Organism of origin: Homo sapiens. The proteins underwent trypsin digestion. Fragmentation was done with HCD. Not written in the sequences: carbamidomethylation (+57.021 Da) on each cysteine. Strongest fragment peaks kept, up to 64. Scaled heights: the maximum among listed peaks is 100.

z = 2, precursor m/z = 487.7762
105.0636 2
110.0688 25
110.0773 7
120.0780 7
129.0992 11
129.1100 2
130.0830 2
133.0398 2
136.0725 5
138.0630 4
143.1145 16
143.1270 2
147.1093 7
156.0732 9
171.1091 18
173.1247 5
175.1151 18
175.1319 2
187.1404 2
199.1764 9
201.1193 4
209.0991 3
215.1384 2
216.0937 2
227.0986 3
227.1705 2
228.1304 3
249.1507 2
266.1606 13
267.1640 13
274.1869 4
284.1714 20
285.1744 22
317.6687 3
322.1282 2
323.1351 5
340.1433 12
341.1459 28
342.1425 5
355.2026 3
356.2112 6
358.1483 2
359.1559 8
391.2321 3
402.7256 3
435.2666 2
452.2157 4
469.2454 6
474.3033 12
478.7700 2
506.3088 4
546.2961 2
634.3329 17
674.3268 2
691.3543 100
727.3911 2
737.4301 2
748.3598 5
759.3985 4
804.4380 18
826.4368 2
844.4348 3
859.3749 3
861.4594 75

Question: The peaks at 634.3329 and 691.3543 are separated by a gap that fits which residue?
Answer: The gap is 57.0214, which matches glycine (G), residue mass 57.0215.

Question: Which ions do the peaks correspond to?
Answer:
y2 274.1869
y4 474.3033
y5 634.3329
y5(2+) 317.6687
y6 691.3543
y7 804.4380
y7(2+) 402.7256
y8 861.4594
y6-NH3 674.3268
y8-NH3 844.4348
prec-H2O(2+) 478.7700

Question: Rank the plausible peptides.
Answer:
  IGIGCSLVR (near certain, 99%)